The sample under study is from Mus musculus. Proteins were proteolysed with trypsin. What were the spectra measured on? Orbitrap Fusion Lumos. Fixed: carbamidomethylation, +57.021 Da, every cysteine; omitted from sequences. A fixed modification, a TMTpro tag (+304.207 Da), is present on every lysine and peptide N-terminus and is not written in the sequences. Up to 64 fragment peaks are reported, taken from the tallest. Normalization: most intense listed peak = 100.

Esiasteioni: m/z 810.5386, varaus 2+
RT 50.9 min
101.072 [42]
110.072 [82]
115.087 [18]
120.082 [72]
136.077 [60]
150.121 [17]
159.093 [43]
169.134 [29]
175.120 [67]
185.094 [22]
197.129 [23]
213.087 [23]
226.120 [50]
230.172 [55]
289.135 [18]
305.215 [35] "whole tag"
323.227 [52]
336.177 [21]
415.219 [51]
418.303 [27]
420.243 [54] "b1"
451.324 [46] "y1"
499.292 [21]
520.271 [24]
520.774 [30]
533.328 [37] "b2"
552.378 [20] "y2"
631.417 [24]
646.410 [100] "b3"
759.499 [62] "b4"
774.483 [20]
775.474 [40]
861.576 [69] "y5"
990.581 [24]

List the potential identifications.
DILLPVITK
Est. probability: 99%
Not ruled out: nothing close